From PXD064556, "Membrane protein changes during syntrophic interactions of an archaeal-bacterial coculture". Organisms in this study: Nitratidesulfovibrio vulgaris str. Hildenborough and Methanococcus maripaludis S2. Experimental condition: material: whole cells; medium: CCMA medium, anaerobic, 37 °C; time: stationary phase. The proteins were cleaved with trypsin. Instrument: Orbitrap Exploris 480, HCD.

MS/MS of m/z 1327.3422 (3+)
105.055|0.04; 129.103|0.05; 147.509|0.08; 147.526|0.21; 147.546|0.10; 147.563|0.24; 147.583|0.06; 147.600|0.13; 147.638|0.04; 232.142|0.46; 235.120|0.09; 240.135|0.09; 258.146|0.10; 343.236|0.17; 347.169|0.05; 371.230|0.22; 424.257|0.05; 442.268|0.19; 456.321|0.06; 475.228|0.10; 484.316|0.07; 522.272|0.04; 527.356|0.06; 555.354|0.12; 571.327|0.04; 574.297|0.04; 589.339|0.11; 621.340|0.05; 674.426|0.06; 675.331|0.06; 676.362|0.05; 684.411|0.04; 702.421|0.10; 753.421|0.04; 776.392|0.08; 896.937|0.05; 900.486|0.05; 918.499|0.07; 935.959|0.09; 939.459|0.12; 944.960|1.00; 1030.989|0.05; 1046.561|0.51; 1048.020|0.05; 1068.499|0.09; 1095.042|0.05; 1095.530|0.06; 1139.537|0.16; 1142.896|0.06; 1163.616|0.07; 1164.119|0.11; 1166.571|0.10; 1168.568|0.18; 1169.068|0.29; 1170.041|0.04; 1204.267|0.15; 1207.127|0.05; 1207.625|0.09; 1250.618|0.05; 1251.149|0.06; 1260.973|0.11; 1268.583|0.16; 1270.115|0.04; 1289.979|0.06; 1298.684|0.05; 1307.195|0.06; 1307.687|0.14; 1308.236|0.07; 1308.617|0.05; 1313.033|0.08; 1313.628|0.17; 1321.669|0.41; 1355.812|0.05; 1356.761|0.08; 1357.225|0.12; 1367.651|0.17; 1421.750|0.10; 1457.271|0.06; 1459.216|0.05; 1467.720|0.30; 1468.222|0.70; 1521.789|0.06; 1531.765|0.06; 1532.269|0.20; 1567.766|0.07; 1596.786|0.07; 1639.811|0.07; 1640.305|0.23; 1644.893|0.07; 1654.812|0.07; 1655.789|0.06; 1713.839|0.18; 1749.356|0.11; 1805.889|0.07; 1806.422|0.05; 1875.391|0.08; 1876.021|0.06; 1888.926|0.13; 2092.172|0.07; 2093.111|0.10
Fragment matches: {"y2 +GR": 232.142, "y3 +D": 347.169, "y4 +Q": 475.228, "y5 +V": 574.297, "y7 +TT": 776.392, "y8 +Y": 939.459, "y9 +E": 1068.499, "y10 +A": 1139.537, "y11 +E": 1268.583, "y12 +V": 1367.651, "y14 +SI": 1567.766, "y15 +S": 1654.812, "y17 +PH": 1888.926, "y17^2": 944.960, "y19^2 +GD": 1030.989, "y20^2 +K": 1095.042, "y21^2 +F": 1168.568, "y27^2": 1467.720, "y28^2 +K": 1531.765, "y30^2 +SE": 1639.811, "b3 +LSG": 258.146, "b4 +I": 371.230, "b5 +L": 484.316, "b6 +A": 555.354, "b7 +F": 702.421, "b9 +SE": 918.499, "b13": 1355.812, "b16 +SSD": 1644.893, "b20^2": 1046.561, "b22^2 +PH": 1163.616, "b23^2 +S": 1207.127, "b25^2 +SI": 1307.195, "y12-H2O^2": 675.331, "y17-H2O^2": 935.959, "y27-NH3^2": 1459.216, "b3-H2O": 240.135, "b7-H2O": 684.411, "b9-H2O": 900.486, "b25-NH3^2": 1298.684, "a4": 343.236, "a5": 456.321, "a6": 527.356, "a7": 674.426, "precursor-NH3^3": 1321.669, "int PH": 235.120, "int PHSSI": 522.272, "int PHSSIV": 621.340, "b22^2 M+1": 1164.119, "y21^2 M+1": 1169.068, "b23^2 M+1": 1207.625, "b25^2 M+1": 1307.687, "y27^2 M+1": 1468.222, "y28^2 M+1": 1532.269, "y30^2 M+1": 1640.305}
Suggested sequence: LSGILAFSEKPLVSSDFKGDPHSSIVEAEYTTVQDGR (prob. 99%)
Modified residues: none; Chemical formula: C176H275N45O60; Error: +4.9 ppm; Bond coverage: 24 of 36; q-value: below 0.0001; Protein: Glyceraldehyde-3-phosphate dehydrogenase (gap-1, Q72EL3); Protein's organism: Nitratidesulfovibrio vulgaris; Stretches of unproven order: L1-G3, S8-E9, P11-V13, S14-D16, G19-D20, P21-H22, S24-I25, G36-R37